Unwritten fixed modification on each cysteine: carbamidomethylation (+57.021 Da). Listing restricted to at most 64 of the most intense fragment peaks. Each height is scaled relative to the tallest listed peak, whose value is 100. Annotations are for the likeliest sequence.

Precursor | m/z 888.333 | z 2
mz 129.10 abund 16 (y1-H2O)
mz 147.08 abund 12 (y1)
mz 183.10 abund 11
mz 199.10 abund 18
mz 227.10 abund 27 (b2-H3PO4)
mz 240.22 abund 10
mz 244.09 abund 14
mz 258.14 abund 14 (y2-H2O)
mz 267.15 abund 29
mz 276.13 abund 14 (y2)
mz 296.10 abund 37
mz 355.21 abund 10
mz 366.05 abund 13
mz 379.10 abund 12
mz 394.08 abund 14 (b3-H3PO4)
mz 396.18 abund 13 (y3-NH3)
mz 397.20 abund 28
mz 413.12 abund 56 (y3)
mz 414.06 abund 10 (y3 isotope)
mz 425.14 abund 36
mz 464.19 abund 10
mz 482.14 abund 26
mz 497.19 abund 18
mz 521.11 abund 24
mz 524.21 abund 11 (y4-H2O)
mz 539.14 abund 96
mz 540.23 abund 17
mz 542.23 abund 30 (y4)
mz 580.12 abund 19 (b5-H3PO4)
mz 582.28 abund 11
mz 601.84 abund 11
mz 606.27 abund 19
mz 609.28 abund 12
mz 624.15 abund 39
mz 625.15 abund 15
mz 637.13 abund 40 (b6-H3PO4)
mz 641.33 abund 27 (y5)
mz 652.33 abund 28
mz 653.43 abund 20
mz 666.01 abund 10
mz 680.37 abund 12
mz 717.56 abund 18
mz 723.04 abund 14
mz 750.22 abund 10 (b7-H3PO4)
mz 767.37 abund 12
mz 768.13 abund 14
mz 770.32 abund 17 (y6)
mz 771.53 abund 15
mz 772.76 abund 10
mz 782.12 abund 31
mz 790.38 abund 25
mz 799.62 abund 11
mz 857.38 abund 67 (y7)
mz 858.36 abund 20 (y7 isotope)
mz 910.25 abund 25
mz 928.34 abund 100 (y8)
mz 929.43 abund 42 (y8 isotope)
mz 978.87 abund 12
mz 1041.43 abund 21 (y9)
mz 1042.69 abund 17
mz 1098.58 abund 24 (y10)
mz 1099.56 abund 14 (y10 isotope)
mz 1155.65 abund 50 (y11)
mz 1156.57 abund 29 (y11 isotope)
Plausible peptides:
* [Acetyl]-S[Phospho]DS[Phospho]EGGLASEVEHEK	0.99
Chemical formula: C65H104N18O36P2
Monoisotopic mass: 1774.6336 Da
Share of listed intensity explained: 47%
Backbone bonds with an ion: 11 of 14
Measured neutral mass: 1774.651 Da
Order not fixed by the main ion series: S1-E4

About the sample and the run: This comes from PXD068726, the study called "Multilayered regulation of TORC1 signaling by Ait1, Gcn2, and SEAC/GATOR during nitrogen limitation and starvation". The sample originates from Saccharomyces cerevisiae. For digestion, trypsin was used. The measurements were made on Orbitrap Fusion Lumos. Fragment masses are of low resolution, good to about 0.5 m/z.